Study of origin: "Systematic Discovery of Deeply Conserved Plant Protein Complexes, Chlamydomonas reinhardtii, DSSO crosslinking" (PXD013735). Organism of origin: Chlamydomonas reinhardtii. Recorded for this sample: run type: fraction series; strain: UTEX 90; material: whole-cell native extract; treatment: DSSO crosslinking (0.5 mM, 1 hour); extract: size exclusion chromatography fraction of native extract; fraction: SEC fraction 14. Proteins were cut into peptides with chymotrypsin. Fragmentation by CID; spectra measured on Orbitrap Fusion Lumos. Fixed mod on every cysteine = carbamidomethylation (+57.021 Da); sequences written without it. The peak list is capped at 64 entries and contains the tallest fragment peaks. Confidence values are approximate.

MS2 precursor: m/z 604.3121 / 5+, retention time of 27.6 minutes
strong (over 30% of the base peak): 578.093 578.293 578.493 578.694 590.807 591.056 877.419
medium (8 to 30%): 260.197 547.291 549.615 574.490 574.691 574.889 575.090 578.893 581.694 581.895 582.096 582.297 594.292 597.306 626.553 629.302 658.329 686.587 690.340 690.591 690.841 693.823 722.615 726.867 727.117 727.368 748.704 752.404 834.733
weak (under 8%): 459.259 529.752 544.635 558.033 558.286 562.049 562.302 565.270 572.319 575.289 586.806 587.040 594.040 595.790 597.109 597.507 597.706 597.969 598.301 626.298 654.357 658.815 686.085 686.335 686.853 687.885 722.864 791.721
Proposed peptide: RFAPGEDREAQEKETRLTEEEQKKL
Estimated confidence: very strong
Modified residues: none; Formula: C127H209N39O46; Error: +0.9 ppm; Bond coverage: 12 of 24; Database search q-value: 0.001; Protein's organism: Chlamydomonas reinhardtii; Precursor neutral mass: 3016.524 Da; Stretches of unproven order: R1-E6, D7-E9, T15-E19, K24-L25
Peak assignments: 260.197 -> y2 | 529.752 -> b9++ | 544.635 -> y13+++ | 565.270 -> b10++ | 629.302 -> b11++ | 658.329 -> b6 | 687.885 -> y11++ | 693.823 -> b12++ | 748.704 -> b19+++ | 752.404 -> y12++ | 791.721 -> b20+++ | 834.733 -> b21+++ | 877.419 -> b22+++